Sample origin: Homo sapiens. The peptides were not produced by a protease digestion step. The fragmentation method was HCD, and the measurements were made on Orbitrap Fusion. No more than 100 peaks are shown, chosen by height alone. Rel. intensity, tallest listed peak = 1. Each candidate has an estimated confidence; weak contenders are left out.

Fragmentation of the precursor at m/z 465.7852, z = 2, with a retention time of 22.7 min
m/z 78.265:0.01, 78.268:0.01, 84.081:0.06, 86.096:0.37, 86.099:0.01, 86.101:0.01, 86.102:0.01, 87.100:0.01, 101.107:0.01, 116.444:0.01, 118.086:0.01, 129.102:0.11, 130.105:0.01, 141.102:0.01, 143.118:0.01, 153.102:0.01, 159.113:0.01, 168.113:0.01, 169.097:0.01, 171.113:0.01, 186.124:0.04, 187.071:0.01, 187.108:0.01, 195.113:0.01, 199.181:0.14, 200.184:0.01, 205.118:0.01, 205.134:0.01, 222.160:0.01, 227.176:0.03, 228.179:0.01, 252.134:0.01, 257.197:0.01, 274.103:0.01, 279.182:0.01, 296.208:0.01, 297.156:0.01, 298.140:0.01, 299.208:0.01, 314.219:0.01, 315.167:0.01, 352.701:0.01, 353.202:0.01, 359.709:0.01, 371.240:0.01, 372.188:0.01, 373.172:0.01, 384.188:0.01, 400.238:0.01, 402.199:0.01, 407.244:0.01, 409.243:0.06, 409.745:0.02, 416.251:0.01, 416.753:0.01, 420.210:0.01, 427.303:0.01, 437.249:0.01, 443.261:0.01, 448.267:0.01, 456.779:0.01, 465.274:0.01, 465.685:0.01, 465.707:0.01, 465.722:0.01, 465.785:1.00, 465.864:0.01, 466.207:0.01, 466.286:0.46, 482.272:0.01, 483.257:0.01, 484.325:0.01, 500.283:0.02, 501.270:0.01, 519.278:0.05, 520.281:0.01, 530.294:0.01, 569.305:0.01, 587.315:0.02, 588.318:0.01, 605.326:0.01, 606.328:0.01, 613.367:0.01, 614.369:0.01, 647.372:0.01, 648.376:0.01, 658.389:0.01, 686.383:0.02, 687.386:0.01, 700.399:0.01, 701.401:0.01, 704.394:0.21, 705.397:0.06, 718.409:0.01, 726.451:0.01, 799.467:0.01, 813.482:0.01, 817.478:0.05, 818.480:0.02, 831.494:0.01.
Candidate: IIGKKGESV (99%)
Theoretical neutral mass: 929.5546 Da | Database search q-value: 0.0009 | Order not fixed by the main ion series: K5-G6
Annotation: 84.081 imm. K-NH3, 86.096 imm. L/I, 101.107 imm. K, 118.086 y1, 143.118 internal-IG-CO, 171.113 internal-IG, 186.124 internal-GK, 187.071 internal-GE, 187.108 y2-H2O, 199.181 a2, 200.184 a2 M+1, 205.118 y2, 227.176 b2, 228.179 b2 M+1, 257.197 internal-KK, 274.103 internal-GES, 297.156 internal-KGE-H2O, 299.208 b6²⁺, 314.219 internal-GKK, 315.167 internal-KGE, 352.701 y7²⁺, 353.202 y7²⁺ M+1, 371.240 internal-GKKG, 373.172 y4-H2O, 400.238 y8-H2O²⁺, 402.199 internal-KGES, 407.244 b8²⁺, 409.243 y8²⁺, 409.745 y8²⁺ M+1, 427.303 internal-IGKK, 443.261 internal-KKGE, 456.779 prec-H2O²⁺, 465.785 prec²⁺, 466.286 prec²⁺ M+1, 501.270 y5-H2O, 519.278 y5, 520.281 y5 M+1, 647.372 y6, 648.376 y6 M+1, 686.383 y7-H2O, 687.386 y7-H2O M+1, 704.394 y7, 705.397 y7 M+1, 726.451 b7, 799.467 y8-H2O, 813.482 b8, 817.478 y8, 818.480 y8 M+1